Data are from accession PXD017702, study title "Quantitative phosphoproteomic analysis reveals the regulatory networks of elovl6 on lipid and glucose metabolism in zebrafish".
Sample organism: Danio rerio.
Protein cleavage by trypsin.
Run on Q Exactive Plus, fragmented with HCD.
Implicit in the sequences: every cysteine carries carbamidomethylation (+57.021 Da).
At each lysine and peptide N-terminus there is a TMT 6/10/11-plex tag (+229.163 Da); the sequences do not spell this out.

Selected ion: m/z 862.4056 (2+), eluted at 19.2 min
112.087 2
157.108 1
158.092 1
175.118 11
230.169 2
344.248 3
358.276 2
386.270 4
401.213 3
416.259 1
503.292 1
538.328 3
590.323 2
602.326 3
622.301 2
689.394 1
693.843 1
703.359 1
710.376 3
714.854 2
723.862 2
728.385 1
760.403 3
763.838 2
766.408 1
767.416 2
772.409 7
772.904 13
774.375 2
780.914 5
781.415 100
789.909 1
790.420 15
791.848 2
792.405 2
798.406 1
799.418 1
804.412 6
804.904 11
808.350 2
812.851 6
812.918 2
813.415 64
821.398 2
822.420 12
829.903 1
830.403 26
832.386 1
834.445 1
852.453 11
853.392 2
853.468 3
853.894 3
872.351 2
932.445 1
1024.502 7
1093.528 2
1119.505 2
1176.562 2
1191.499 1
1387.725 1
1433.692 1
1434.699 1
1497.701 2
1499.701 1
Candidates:
* RM(ox)S(ph)GDYVSSAAVR: 99%
Modifications: oxidation on M2 and phosphorylation on S3
Molecular formula: C65[13C]4H116N20[15N]O26PS
Calculated mass: 1722.7963 Da
Bonds covered: 9 of 12
From protein: Cordon-bleu protein-like 1b (cobll1b, A0A8M6Z2T6)
Residues: 864-876
Species: Danio rerio
Order not fixed by the main ion series: G4-D5, A10-V12
Assigned peaks:
| m/z | ion |
|---|---|
| 175.12 | y1 |
| 416.26 | y4 |
| 503.29 | y5 |
| 590.32 | y6 |
| 689.39 | y7 |
| 852.45 | y8 |
| 1024.50 | y10 |
| 1191.50 | y11 |
| 386.27 | b1 |
| 872.35 | b5 |
| 157.11 | y1-H2O |
| 158.09 | y1-NH3 |
| 834.45 | y8-H2O |
| 1093.53 | y11-H3PO4 |
| 602.33 | b3-H3PO4 |
| 774.38 | b5-H3PO4 |
| 808.35 | b5-CH4SO |
| 358.28 | a1 |
| 813.42 | precursor-H3PO4^2 |
| 830.40 | precursor-CH4SO^2 |
| 853.39 | precursor-H2O^2 |
| 853.89 | precursor-NH3^2 |
| 112.09 | imm R-NH3 |
| 230.17 | tag ion |